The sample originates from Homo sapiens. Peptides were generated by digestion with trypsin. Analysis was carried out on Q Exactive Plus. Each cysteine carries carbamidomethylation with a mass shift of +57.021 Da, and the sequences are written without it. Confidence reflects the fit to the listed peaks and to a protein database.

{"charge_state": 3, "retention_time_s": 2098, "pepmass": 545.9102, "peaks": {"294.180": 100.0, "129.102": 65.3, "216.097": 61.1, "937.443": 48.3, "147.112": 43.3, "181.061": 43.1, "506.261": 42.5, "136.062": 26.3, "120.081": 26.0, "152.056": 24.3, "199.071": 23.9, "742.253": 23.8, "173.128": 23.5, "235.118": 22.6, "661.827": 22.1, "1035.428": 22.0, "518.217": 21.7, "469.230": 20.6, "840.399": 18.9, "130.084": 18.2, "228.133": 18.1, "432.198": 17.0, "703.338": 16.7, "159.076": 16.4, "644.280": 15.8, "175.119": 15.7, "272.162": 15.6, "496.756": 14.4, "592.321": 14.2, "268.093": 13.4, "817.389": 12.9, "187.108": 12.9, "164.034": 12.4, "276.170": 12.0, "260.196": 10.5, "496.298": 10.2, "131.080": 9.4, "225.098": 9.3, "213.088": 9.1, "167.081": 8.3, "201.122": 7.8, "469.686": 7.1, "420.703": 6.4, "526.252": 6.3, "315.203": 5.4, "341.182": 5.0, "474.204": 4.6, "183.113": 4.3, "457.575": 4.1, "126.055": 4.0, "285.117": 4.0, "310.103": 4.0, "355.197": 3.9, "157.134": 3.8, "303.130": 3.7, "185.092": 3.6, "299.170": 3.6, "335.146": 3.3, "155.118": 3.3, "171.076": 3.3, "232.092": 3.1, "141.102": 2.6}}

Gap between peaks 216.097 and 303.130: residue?
The difference is 87.033, which corresponds to serine (S), residue mass 87.032.

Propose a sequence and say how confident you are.
SQSALNPHQS[Phospho]PDFK (high)

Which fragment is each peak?
147.112 → y1+ +K
294.180 → y2+ +F
506.261 → y4+ +PD
1035.428 → y8+
518.217 → y8++
216.097 → b2+ +SQ
303.130 → b3+ +S
129.102 → y1-H2O+
130.084 → y1-NH3+
276.170 → y2-H2O+
703.338 → y6-H3PO4+
840.399 → y7-H3PO4+
420.703 → y7-H3PO4++
937.443 → y8-H3PO4+
469.230 → y8-H3PO4++
526.252 → y9-H3PO4++
661.827 → y12-H3PO4++
199.071 → b2-NH3+
285.117 → b3-H2O+
817.389 → b8-H2O+
131.080 → internal-SA-CO
159.076 → internal-SA
185.092 → internal-PD-CO
213.088 → internal-PD
228.133 → internal-LN
235.118 → internal-PH
272.162 → internal-SAL
299.170 → internal-ALN
742.253 → internal-PHQS[Phospho]PD
120.081 → imm F

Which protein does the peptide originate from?
Mitogen-activated protein kinase kinase kinase 20 (MAP3K20, Q9NYL2), residues 718 to 731.

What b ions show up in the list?
b2 and b3.

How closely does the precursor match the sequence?
A theoretical m/z of 545.9103 puts the error at -0.1 ppm.